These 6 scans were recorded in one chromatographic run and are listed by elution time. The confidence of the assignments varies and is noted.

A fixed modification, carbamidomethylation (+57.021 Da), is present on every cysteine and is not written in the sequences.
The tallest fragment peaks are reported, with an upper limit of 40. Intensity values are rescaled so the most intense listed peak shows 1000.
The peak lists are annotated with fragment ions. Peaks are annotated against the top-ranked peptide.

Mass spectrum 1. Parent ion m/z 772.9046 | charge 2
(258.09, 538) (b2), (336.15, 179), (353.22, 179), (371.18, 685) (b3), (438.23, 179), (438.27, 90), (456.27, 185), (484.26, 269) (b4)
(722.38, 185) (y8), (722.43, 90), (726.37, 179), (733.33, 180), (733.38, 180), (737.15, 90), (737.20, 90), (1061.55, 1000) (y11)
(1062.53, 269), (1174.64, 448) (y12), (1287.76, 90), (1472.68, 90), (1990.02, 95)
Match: PCIIPLEGGVASGFK (0.75)

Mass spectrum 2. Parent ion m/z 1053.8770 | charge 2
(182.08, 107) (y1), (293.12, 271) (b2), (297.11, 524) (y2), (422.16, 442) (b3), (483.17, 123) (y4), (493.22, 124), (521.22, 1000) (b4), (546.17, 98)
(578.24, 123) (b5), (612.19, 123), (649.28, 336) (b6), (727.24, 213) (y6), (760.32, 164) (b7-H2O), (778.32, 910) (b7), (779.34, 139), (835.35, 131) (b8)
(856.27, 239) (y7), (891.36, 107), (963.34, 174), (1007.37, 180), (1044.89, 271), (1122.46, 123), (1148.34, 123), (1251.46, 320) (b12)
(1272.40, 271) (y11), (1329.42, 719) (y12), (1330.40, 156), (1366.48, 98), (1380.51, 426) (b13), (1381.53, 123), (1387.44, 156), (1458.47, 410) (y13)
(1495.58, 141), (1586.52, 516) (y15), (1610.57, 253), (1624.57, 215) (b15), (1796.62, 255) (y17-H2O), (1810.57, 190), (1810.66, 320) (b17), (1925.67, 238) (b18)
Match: YEEVGAEGGDDEEDEGEDY (0.99)
Calculated mass: 2105.7345 Da | Cleavages seen: 12 of 18 | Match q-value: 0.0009

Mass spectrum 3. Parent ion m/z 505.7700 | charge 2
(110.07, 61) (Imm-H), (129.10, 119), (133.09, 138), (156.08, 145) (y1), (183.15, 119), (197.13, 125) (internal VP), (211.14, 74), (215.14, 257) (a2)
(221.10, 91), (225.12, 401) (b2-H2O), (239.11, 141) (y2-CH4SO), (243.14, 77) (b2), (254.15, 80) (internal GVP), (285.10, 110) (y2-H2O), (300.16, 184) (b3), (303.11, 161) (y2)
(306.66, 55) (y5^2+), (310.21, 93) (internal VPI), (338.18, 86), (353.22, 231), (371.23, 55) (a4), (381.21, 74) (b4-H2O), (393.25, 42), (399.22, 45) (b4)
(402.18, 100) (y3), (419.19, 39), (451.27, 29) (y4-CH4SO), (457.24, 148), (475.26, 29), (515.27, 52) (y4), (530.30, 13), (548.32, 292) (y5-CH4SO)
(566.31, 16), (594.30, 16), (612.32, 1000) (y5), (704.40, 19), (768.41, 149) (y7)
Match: ELGVPIVM[Oxidation]H (0.99)
Calculated mass: 1009.5267 Da | Cleavages seen: 7 of 8 | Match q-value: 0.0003

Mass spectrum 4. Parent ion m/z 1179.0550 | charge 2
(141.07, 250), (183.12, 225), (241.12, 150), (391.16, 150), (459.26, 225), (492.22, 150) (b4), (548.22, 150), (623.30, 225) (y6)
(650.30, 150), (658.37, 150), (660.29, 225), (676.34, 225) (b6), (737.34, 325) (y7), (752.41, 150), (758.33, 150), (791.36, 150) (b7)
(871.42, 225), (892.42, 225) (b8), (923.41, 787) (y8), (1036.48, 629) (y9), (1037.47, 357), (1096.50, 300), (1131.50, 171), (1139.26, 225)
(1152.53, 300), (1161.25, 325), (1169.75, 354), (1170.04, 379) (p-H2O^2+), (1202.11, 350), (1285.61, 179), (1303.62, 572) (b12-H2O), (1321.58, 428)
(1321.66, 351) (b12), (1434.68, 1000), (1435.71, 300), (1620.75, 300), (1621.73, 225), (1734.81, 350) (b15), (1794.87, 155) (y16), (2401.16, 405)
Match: TFNEALDTTQTVIWNGPM[Oxidation]GVF (0.85)
Calculated mass: 2356.1045 Da | Cleavages seen: 9 of 20 | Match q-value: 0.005

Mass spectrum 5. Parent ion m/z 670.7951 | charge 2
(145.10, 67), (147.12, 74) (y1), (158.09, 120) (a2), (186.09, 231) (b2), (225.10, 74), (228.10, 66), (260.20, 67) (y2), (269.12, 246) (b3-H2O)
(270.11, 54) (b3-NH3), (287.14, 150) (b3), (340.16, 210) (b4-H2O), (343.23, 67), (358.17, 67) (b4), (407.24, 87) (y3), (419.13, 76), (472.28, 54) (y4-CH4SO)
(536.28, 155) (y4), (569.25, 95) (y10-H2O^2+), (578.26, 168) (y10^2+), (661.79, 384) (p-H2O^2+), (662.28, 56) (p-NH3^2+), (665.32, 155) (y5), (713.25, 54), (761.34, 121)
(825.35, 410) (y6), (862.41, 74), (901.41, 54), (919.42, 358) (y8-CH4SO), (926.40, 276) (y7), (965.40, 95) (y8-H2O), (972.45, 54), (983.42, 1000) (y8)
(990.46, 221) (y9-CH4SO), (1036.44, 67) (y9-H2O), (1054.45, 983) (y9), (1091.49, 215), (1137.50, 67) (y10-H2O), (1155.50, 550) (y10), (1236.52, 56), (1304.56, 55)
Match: NATAGTCEEM[Oxidation]IK (0.50); alternatively NATAGTCEEM[Oxidation]LK (0.50)
I/L variants: identical fragment masses.

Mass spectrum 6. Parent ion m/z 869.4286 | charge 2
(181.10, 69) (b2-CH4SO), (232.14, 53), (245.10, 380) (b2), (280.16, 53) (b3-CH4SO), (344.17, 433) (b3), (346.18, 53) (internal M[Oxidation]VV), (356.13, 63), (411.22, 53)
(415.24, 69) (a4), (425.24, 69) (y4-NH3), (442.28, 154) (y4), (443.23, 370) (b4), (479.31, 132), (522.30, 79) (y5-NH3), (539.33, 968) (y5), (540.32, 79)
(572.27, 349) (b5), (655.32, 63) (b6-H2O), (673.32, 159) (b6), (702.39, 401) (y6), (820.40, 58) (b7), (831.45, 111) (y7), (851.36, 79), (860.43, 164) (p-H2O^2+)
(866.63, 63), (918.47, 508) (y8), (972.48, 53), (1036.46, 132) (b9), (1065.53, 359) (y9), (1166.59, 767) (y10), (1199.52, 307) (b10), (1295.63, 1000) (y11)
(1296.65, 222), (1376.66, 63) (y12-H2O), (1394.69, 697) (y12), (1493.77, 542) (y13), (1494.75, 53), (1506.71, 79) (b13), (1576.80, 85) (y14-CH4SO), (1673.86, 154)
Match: PM[Oxidation]VVETFSEYPPLGR (0.95)
Calculated mass: 1736.8444 Da | Cleavages seen: 11 of 14 | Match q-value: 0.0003

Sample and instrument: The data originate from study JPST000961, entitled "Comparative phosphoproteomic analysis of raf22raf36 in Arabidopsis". Organism of origin: Arabidopsis thaliana. Proteolysis was carried out with trypsin. Acquisition instrument: TripleTOF 5600.